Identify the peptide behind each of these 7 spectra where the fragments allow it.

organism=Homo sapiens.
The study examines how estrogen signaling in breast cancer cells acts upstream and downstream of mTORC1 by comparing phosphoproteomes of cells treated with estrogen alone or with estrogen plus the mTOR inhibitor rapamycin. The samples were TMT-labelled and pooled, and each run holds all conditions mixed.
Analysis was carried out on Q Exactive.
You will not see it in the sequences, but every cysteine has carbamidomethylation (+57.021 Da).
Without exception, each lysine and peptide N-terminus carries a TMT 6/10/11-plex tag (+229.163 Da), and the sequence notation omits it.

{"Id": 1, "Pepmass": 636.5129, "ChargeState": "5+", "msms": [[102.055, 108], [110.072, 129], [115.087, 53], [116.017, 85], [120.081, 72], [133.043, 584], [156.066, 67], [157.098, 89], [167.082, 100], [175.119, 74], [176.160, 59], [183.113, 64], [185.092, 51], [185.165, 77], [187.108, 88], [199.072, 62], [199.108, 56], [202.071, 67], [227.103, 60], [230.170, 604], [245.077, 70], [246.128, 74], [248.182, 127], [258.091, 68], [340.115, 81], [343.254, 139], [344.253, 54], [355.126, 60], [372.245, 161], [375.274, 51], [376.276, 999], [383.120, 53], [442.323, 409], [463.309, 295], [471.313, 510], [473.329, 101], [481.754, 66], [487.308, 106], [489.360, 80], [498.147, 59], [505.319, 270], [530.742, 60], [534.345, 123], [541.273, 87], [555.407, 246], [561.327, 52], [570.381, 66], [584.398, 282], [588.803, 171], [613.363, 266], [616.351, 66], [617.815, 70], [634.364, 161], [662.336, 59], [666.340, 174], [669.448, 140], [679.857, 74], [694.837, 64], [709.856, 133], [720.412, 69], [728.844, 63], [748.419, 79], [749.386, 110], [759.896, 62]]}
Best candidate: no confident match
Neutral mass: 3177.528 Da

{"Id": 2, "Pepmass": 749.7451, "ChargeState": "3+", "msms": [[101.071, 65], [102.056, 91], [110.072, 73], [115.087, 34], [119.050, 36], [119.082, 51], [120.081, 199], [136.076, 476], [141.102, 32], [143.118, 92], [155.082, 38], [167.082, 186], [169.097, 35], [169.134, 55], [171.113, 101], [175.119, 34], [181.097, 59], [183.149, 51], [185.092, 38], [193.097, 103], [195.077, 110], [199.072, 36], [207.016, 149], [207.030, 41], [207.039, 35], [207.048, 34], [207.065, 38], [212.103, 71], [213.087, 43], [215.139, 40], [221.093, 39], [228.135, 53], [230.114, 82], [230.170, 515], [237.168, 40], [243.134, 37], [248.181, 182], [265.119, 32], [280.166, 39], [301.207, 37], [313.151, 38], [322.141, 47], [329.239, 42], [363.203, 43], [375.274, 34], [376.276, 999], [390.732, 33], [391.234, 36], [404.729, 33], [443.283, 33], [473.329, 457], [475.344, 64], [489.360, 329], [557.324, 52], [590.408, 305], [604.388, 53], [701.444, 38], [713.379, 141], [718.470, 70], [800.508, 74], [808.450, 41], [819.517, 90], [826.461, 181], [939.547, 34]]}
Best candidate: no confident match
Neutral mass: 2246.213 Da

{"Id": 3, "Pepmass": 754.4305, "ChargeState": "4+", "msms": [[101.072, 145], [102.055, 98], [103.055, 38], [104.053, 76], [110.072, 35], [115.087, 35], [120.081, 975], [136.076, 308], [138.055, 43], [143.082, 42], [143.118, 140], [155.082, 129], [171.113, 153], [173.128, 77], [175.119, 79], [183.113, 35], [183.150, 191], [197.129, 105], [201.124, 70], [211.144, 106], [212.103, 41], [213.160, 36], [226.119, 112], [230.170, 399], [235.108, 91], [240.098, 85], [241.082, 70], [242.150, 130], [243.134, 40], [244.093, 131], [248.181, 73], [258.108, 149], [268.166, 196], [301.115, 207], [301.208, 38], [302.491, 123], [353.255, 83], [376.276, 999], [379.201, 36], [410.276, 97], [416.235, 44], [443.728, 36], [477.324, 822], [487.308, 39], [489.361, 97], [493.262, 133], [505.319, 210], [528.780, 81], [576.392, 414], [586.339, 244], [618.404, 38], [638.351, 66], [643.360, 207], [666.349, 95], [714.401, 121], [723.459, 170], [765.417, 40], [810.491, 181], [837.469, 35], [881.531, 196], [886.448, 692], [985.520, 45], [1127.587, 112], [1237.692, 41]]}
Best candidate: ADGLGAGDVAAVLGPLGLQEVASFVTK picked at isotope +1
Reliability: 99%
Calculated mass: 3012.6901 Da | Neutral mass: 3013.693 Da (M+1 peak) | Order taken from the database: G3-L4, G7-D8, V12-L18, Q19-V21
Marked peaks:
ion	m/z
y1	376.276
immonium F	120.081
y2	477.324
b8	886.448
y3	576.392
cleaved tag	230.170
b4	586.339
b5	643.360
internal-GAGD	301.115
internal-LGP	268.166
y6	881.531
internal-PL-CO	183.150
y5	810.491
y4	723.459
internal-GL	171.113
internal-QE	258.108
immonium Q	101.072
internal-GL-CO	143.118
internal-AGD	244.093
internal-LQ	242.150
internal-GP	155.082
b6	714.401
b11	1127.587
internal-PL	211.144
immonium E	102.055
internal-SF	235.108
internal-QE-H2O	240.098
internal-VT-CO	173.128
internal-VT	201.124
internal-PLGLQE	638.351
b9	985.520
b2	416.235
internal-AA	143.082
y9	1237.692
b1	301.208
internal-VL	213.160
internal-AA-CO	115.087
internal-VT-H2O	183.113

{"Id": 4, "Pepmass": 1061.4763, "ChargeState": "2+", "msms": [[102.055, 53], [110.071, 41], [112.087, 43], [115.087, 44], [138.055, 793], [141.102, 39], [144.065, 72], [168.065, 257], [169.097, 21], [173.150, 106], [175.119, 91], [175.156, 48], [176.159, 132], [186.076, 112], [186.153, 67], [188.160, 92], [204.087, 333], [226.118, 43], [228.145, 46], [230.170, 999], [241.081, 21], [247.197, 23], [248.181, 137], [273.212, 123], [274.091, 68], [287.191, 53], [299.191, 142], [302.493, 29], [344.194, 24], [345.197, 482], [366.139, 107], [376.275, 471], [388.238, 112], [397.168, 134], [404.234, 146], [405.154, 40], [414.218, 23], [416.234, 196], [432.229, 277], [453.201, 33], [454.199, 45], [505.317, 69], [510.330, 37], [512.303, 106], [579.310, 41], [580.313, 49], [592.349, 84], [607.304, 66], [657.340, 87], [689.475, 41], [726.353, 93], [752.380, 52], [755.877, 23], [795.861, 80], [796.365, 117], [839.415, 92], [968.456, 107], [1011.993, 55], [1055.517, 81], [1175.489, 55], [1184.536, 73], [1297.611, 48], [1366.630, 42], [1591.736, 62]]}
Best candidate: DSPQS[Phospho]LTDESCSEK picked at isotope +1
Reliability: 98%
Calculated mass: 2119.9386 Da | Neutral mass: 2120.938 Da (M+1 peak) | Order taken from the database: P3-Q4, T7-D8
Marked peaks:
ion	m/z
cleaved tag	230.170
b1	345.197
y1	376.275
b2	432.229
a2	404.234
y6	968.456
y5	839.415
b4	657.340
y3	592.349
b8-H3PO4	1055.517
y8	1184.536
y2	505.317
y12-H3PO4	1591.736
precursor-H3PO4(2+)	1011.993
immonium E	102.055
y4	752.380
y9	1297.611
y10-H3PO4	1366.630
b2-H2O	414.218

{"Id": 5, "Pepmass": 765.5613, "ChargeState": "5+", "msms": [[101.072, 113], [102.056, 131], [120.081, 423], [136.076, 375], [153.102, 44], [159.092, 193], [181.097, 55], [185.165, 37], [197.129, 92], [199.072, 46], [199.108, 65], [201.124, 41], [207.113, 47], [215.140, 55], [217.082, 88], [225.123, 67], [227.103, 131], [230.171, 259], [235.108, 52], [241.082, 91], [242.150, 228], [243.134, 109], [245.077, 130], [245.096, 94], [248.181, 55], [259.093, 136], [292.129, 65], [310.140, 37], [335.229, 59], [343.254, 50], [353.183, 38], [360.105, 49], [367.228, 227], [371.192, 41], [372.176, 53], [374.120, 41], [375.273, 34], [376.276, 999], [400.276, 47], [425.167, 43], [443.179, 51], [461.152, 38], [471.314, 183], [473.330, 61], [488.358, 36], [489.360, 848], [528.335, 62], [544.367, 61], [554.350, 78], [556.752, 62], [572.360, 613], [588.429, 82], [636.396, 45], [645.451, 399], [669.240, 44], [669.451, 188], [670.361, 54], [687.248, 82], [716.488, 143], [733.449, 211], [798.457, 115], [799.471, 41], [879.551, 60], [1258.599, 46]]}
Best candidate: none found
Neutral mass: 3822.770 Da

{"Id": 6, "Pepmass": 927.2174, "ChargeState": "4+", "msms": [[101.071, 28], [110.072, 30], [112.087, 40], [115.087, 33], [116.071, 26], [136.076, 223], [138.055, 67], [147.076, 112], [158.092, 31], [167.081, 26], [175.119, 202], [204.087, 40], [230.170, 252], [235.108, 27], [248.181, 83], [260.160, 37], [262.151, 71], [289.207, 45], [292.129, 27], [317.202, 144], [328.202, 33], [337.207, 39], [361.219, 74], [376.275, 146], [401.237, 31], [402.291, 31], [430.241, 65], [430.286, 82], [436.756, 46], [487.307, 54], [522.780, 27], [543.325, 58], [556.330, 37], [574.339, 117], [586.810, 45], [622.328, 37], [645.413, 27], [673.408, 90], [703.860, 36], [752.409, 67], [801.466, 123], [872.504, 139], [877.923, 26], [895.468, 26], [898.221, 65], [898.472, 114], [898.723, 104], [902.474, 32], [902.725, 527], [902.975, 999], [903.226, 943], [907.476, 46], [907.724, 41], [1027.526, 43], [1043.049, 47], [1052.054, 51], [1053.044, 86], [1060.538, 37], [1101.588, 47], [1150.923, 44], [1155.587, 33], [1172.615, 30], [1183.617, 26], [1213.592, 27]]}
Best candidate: SLGSVQAPSYGARPVSSAASVYAGAGGSGSRIS[Phospho]VSR
Reliability: 85%
Other contenders: SLGSVQAPSYGARPVSSAASVYAGAGGSGS[Phospho]RISVSR (5%)
Localization is not certain.
Calculated mass: 3704.8475 Da | Precursor error: -1.9 ppm | Neutral mass: 3704.840 Da | Order taken from the database: P8-R13, P14-S20, Y22-S33
Marked peaks (best match):
ion	m/z
precursor-H3PO4(4+)+i	902.975
precursor-H3PO4(4+)+2i	903.226
precursor-H3PO4(4+)	902.725
cleaved tag	230.170
immonium Y	136.076
y1	175.119
b1	317.202
b7	872.504
b6	801.466
b4	574.339
b5	673.408
y23-H3PO4(2+)	1053.044
b2	430.286
y3	361.219
y2	262.151
b13(2+)	752.409
y4-H3PO4	430.241
y5-H3PO4	543.325
b3	487.307
b20(2+)	1052.054
b21(2+)	1101.588
b20-H2O(2+)	1043.049
y13-H3PO4(2+)	586.810
a1	289.207
immonium R-NH3	112.087
b4-H2O	556.330
y14-H3PO4(2+)	622.328
y15-H3PO4(2+)	703.860
a2	402.291
y1-NH3	158.092
y13-H3PO4	1172.615
immonium Q	101.071
a5	645.413
internal-YGA	292.129
y11-H3PO4(2+)	522.780
internal-YA	235.108

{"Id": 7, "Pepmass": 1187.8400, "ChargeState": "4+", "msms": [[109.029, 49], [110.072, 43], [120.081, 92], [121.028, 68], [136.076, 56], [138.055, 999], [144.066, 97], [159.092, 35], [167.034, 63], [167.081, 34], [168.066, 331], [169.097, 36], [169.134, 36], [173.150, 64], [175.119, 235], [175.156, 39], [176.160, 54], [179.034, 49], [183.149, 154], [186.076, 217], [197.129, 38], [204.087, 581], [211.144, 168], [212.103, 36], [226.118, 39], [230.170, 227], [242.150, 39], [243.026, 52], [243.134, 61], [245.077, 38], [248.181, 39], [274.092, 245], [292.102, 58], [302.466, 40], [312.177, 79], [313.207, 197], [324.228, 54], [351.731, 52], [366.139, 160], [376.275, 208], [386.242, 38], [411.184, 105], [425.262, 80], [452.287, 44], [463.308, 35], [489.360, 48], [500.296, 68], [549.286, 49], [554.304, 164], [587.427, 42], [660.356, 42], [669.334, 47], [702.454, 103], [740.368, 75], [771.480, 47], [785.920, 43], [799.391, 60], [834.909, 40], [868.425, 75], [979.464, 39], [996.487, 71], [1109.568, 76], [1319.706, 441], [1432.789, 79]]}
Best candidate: unknown
Neutral mass: 4747.331 Da